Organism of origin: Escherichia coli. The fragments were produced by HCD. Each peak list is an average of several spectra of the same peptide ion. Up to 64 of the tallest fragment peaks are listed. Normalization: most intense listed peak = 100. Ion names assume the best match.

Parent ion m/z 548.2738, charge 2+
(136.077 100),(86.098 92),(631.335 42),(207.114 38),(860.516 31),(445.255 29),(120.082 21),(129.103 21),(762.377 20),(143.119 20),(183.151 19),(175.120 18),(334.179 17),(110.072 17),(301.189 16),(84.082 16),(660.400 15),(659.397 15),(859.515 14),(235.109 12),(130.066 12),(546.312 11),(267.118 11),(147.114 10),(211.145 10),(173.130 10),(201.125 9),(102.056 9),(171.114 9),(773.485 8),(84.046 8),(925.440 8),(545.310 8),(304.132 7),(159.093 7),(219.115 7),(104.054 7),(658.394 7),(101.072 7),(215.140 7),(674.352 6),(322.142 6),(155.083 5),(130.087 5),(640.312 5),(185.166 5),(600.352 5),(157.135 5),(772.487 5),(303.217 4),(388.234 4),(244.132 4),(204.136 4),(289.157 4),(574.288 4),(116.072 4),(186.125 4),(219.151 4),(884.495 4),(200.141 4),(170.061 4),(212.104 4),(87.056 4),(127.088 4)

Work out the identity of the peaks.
{"y1 +R": 175.120, "y4 +GVG": 388.234, "y5 +G": 445.255, "y6 +W": 631.335, "y7 +M": 762.377, "y8 +Y": 925.440, "b2 +GL": 171.114, "b3 +Y": 334.179, "a2": 143.119, "immonium L/I": 86.098, "immonium M": 104.054, "immonium Y": 136.077, "immonium W": 159.093}

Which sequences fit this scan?
GLYMWGGVGR [high, 99%]

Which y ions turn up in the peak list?
y1, y4, y5, y6, y7 and y8.

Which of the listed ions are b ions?
b2 and b3.